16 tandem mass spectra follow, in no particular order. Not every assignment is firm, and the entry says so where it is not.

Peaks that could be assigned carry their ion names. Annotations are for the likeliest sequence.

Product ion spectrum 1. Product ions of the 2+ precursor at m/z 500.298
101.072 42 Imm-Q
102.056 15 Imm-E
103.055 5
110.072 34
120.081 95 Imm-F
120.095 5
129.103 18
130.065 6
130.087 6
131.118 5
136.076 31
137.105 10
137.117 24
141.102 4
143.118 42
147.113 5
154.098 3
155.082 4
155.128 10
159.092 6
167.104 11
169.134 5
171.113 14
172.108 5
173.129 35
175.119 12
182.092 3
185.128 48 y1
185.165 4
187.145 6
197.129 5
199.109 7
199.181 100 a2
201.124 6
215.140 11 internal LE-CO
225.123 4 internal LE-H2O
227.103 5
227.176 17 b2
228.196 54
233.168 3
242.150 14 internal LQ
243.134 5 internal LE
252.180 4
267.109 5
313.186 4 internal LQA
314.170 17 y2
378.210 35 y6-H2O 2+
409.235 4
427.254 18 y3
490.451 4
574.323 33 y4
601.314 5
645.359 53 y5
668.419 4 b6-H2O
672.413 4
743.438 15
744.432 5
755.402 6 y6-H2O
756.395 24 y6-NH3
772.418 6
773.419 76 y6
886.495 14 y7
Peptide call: LLQAFLER[Label:13C(6)15N(4)]
Probability: 99%
Could also be: none
Neutral mass: 998.581 Da

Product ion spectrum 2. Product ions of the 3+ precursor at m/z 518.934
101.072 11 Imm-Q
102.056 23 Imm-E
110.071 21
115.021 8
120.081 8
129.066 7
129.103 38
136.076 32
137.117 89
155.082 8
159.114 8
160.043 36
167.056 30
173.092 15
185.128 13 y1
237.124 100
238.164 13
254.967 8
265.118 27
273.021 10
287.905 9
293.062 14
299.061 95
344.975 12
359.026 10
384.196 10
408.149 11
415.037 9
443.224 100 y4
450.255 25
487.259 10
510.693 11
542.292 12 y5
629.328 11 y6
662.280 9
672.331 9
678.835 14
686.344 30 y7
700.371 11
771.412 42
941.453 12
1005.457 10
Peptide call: K[Label:13C(6)15N(2)]VQTESSTGSVGSNR[Label:13C(6)15N(4)]
Probability: 90%
Could also be: none
Neutral mass: 1553.780 Da

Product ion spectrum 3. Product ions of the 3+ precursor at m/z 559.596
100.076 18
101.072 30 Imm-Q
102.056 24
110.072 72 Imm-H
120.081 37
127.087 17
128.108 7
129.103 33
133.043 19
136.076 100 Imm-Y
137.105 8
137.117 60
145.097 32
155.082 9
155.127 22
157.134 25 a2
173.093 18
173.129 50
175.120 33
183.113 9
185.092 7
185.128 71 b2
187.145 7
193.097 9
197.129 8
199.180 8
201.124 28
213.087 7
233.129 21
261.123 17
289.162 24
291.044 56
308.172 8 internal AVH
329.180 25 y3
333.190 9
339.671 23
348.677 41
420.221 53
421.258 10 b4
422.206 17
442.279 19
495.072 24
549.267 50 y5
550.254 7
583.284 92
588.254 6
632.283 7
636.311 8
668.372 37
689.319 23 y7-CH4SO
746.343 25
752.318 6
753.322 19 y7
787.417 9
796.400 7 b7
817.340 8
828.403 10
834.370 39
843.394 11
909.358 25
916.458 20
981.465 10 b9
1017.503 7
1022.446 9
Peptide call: IAVHPDYQGM[Oxidation]GYGSR[Label:13C(6)15N(4)]
Probability: 80%
Could also be: none
Neutral mass: 1675.766 Da
Likely interfering peptide: KFEEEGNPYYSSAR, charge 3, m/z 559.59; its peaks: y1 175.120, y3 333.190, y4 420.221, y5 583.284, y6 746.343, y7 843.394

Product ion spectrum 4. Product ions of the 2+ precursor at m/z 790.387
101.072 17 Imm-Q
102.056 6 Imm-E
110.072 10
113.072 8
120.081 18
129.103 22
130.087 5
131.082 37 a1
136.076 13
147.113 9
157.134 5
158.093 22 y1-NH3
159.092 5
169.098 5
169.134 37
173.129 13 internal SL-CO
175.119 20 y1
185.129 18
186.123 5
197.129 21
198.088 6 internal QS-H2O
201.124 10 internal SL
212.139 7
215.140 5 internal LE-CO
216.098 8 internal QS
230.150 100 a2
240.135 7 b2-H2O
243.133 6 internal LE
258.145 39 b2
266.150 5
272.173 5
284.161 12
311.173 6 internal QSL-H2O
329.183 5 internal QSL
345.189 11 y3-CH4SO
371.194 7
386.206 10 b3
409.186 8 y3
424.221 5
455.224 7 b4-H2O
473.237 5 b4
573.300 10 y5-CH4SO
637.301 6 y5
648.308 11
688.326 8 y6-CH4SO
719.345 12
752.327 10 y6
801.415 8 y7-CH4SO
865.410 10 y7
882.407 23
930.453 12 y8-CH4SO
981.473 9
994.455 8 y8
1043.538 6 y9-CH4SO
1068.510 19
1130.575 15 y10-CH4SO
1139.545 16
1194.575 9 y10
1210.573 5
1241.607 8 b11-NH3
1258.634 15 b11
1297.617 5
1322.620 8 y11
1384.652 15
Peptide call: [Carbamidomethyl]-TVQSLEIDLDSM[Oxidation]R
Probability: 60%
Could also be: none
Neutral mass: 1578.759 Da

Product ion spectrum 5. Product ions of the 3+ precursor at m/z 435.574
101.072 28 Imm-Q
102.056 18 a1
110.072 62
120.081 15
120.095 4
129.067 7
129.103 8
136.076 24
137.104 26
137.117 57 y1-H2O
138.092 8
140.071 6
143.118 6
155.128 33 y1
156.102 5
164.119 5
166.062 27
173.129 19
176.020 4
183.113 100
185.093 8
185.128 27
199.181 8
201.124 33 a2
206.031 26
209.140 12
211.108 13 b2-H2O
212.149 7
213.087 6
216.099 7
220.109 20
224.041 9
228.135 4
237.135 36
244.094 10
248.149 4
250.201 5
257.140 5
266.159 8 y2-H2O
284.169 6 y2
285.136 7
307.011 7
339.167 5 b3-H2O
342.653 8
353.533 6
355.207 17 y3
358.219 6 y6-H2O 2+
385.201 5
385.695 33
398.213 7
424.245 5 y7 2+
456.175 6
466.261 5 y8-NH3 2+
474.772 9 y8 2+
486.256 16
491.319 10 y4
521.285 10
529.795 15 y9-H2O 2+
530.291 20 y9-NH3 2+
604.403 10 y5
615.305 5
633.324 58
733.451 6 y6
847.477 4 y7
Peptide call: EVQTNELK[Label:13C(6)15N(2)]AEK[Label:13C(6)15N(2)]
Probability: 99%
Could also be: none
Neutral mass: 1303.700 Da

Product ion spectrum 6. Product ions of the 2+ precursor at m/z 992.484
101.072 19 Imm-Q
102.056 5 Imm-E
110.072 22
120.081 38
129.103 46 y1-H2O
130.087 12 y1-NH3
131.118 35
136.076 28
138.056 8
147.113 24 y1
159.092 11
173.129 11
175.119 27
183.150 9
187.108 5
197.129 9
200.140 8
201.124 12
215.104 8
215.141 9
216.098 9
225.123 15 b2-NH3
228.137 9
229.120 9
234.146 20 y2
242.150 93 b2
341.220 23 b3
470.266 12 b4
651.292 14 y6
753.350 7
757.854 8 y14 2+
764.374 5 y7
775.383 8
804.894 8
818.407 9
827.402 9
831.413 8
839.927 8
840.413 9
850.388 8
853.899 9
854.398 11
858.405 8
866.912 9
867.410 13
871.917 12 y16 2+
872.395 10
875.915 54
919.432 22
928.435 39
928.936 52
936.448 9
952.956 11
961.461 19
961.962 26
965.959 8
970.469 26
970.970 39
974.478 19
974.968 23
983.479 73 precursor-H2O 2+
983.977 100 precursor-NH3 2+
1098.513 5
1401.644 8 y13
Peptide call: LQVELDNVTGLLSQSDSK with a calcium ion in place of two protons (+37.947 Da); the site is not settled
Probability: 40%
Could also be: none
Neutral mass: 1982.953 Da

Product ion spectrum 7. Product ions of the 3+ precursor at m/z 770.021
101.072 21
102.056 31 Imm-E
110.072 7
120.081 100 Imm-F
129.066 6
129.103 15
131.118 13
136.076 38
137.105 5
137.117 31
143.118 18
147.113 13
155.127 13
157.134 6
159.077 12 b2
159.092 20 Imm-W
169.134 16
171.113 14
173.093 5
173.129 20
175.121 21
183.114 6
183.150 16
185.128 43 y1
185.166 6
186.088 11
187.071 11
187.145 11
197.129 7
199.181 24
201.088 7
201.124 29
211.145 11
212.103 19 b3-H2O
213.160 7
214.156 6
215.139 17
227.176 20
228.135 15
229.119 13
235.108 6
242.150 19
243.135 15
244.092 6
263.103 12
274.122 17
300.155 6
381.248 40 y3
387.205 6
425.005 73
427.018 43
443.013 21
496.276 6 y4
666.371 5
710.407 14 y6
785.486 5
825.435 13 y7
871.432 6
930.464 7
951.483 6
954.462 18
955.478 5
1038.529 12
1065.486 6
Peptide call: ASAFNSWFENAEEDLTDPVR[Label:13C(6)15N(4)]
Probability: 90%
Could also be: none
Neutral mass: 2307.041 Da

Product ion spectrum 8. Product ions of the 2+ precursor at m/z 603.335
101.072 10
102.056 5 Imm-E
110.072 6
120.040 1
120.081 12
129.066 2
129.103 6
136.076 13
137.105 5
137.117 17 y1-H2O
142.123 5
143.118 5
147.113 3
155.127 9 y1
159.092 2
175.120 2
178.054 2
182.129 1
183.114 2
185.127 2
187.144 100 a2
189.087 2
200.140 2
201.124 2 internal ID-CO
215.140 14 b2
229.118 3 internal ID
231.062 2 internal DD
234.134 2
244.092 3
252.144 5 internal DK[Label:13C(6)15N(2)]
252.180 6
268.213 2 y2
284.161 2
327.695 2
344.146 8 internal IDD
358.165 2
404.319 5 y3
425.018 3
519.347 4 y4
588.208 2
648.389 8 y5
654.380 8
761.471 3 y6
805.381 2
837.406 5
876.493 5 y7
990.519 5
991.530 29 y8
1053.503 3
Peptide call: TIDDLEDK[Label:13C(6)15N(2)]LK[Label:13C(6)15N(2)]
Probability: 99%
Could also be: none
Neutral mass: 1204.655 Da

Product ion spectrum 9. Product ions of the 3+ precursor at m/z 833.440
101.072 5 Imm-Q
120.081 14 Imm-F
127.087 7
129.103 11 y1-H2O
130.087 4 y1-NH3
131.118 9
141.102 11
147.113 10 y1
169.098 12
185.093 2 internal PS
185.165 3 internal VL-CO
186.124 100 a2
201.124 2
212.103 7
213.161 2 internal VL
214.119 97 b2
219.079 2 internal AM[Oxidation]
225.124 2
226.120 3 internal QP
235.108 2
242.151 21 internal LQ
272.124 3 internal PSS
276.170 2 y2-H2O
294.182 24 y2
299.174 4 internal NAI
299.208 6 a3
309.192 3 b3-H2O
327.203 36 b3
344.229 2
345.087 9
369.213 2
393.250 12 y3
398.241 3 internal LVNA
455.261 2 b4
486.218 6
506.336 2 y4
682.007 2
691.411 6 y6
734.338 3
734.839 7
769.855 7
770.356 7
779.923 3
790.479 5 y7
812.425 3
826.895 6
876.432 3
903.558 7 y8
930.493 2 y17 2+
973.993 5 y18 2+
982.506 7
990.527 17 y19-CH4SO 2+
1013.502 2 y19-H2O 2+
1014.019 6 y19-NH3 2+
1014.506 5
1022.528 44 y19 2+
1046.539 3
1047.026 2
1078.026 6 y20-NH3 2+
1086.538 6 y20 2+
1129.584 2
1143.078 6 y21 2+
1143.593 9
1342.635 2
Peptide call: NVLQPSSVDSQTAM[Oxidation]VLVNAIVFK and a sodium ion in place of a proton (+21.982 Da), position not fixed by the fragments
Probability: 90%
Could also be: none
Neutral mass: 2497.298 Da

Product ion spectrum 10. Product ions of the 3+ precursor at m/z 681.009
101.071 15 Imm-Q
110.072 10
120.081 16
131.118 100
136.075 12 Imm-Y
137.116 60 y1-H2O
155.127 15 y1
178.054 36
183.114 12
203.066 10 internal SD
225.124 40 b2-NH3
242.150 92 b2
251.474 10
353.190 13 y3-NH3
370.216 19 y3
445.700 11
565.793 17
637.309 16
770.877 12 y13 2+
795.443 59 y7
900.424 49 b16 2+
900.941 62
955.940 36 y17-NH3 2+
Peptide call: LQTASDESYK[Label:13C(6)15N(2)]DPTNIQSK[Label:13C(6)15N(2)]
Probability: 90%
Could also be: none
Neutral mass: 2040.005 Da

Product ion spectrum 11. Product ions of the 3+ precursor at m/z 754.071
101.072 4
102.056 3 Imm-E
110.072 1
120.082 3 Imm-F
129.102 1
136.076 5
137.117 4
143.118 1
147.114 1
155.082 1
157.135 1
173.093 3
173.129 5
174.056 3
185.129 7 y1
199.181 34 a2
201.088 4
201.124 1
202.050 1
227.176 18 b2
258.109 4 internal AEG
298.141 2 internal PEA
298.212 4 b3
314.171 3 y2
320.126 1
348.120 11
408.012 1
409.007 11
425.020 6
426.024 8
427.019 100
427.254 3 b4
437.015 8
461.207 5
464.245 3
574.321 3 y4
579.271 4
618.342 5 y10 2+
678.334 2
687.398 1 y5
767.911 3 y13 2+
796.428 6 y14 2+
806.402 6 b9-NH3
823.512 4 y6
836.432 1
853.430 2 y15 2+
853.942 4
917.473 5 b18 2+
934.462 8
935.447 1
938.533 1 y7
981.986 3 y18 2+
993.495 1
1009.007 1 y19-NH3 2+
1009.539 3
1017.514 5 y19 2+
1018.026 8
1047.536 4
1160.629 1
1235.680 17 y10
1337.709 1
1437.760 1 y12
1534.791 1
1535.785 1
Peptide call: IIAEGANGPTTPEADK[Label:13C(6)15N(2)]IFLER[Label:13C(6)15N(4)]
Probability: 99%
Could also be: none
Neutral mass: 2259.191 Da

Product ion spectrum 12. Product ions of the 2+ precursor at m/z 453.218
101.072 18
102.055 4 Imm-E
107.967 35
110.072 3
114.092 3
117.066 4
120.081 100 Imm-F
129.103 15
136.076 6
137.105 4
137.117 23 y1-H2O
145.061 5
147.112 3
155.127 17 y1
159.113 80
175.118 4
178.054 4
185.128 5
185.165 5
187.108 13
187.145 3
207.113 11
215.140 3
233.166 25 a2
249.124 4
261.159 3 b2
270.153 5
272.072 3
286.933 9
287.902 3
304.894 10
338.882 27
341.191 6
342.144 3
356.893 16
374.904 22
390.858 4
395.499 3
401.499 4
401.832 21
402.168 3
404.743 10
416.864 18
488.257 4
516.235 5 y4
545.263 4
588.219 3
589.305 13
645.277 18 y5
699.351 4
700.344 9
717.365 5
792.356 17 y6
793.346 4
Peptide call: LFEC[Carbamidomethyl]SNK[Label:13C(6)15N(2)]
Probability: 60%
Could also be: none
Neutral mass: 904.421 Da

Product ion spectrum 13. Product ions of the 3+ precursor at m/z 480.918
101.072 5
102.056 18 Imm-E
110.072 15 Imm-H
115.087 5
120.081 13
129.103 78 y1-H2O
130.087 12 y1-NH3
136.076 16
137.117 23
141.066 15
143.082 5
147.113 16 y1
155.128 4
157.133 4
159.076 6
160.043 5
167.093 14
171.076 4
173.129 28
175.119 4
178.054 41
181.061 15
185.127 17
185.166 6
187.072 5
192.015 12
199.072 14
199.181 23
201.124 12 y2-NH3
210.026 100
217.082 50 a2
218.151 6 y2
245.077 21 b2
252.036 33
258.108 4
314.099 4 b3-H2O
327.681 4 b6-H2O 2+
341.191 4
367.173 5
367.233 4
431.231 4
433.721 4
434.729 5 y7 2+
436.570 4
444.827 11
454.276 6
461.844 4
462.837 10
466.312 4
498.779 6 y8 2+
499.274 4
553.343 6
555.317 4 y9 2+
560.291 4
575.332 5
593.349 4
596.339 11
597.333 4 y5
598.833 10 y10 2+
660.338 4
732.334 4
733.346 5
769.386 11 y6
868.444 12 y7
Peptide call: DESLKVD[Carbamidomethyl]EHLAK
Probability: 40%
Could also be: DESLKVDEH[Carbamidomethyl]LAK - 25%; DESLKVDE[Carbamidomethyl]HLAK - 10%
Same sequence; the site is what is uncertain.
Neutral mass: 1439.732 Da

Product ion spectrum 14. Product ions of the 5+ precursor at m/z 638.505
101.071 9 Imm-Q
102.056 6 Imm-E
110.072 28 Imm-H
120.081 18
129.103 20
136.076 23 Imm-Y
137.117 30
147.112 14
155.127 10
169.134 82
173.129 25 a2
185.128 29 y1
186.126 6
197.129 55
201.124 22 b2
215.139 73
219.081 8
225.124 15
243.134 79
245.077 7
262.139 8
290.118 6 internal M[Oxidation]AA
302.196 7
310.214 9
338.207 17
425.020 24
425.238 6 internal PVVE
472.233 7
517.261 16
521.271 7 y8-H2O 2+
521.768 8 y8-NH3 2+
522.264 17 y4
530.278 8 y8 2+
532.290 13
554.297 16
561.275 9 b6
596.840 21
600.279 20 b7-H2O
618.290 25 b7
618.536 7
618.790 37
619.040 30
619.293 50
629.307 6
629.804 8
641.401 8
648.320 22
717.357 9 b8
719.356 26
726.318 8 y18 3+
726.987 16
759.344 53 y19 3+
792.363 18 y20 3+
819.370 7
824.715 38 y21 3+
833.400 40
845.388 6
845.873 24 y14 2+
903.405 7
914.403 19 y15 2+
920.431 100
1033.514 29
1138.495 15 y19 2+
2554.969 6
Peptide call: SIM[Oxidation]AAAGVPVVEGYHGEDQSDQC[Carbamidomethyl]LK[Label:13C(6)15N(2)]EHAR[Label:13C(6)15N(4)]
Probability: 90%
Could also be: none
Neutral mass: 3187.489 Da

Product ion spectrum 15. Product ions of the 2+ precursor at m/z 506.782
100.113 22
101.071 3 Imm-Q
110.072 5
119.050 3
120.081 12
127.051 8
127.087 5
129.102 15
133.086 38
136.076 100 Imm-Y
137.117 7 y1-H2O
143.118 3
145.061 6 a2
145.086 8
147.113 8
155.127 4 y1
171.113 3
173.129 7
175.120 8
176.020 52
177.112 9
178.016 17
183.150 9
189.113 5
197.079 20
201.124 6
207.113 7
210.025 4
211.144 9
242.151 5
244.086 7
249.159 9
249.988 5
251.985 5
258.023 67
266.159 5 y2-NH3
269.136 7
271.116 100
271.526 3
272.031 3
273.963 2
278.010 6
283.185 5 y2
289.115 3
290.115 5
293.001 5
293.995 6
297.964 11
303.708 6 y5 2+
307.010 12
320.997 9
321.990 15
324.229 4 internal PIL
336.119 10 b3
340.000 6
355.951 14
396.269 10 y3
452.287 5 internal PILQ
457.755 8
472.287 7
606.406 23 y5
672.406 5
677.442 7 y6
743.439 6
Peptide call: GDYAPILQK[Label:13C(6)15N(2)]
Probability: 65%
Could also be: none
Neutral mass: 1011.549 Da

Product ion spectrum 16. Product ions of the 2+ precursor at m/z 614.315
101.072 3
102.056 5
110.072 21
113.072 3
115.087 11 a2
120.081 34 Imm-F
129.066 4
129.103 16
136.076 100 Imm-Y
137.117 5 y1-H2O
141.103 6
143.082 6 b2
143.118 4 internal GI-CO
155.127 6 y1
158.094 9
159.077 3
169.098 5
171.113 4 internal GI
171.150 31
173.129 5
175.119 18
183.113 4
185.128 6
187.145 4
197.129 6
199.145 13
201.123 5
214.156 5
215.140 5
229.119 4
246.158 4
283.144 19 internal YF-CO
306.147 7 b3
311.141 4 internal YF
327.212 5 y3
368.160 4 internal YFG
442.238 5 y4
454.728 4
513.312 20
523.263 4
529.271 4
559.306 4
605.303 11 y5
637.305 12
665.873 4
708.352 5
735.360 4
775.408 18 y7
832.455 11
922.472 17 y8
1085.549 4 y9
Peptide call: AAYFGIYDTAK[Label:13C(6)15N(2)]
Probability: 99%
Could also be: none
Neutral mass: 1226.615 Da

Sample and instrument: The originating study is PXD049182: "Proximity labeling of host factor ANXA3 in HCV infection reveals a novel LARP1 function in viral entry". Conditions of this sample: organism: Homo sapiens; hepatitis C virus; strain: Huh7.5; material: cell lysate streptavidin pull-down; extract: biotinylated proteins, streptavidin enrichment, in-gel trypsin digest. The digestion used trypsin. Precursors were fragmented using HCD; instrument: Q Exactive.